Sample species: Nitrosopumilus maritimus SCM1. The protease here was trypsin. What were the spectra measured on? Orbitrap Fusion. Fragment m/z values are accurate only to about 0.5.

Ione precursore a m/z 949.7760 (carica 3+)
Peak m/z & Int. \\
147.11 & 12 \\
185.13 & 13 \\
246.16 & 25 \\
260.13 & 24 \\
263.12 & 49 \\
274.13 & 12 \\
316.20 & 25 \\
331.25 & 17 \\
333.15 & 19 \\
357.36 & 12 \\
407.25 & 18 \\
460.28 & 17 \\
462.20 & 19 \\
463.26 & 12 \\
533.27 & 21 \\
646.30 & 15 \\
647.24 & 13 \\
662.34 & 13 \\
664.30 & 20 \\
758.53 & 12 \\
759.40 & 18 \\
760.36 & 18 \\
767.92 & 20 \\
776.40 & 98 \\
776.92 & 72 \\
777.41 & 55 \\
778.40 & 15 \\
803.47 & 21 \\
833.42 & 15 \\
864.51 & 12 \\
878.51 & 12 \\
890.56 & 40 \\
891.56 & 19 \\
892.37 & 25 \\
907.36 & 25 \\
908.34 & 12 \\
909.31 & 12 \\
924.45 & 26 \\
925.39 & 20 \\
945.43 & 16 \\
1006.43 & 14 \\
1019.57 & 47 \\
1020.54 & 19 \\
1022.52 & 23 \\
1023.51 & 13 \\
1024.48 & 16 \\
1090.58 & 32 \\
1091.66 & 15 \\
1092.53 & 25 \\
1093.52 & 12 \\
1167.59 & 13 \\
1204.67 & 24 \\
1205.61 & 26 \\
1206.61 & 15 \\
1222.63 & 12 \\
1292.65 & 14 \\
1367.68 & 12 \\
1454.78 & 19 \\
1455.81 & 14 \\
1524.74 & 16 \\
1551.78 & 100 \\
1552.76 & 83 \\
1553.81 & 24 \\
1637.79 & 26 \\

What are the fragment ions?
1551.78 → y14
776.40 → y14²⁺
1552.76 → y14 13C
1019.57 → y9
890.56 → y8
1090.58 → y10
1205.61 → y21-H2O²⁺
924.45 → b8
1092.53 → y19²⁺
907.36 → b8-NH3
316.20 → b3-NH3
260.13 → y2
1204.67 → y11
803.47 → y7
664.30 → b6
333.15 → b3
891.56 → y8 13C
1454.78 → y13
1020.54 → y9 13C
760.36 → b7-NH3
759.40 → b7-H2O
460.28 → y4
331.25 → y3
833.42 → y15²⁺
646.30 → b6-H2O
1091.66 → y10 13C
1006.43 → b9-NH3
1455.81 → y13 13C
185.13 → b2-NH3
908.34 → b8-NH3 13C
1367.68 → y12
147.11 → y1

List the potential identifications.
NSMSDEIFVC[Carbamidomethyl]IPSYNAESTIEEAIK (99%)

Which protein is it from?
Glycosyl transferase family 2 (Nmar_0165, A9A1U0), residues 11 to 35.

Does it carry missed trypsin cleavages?
Count: 0.

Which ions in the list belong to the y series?
y1, y2, y3, y4, y7, y8, y9, y10, y11, y12, y13, y14, y15 and y19.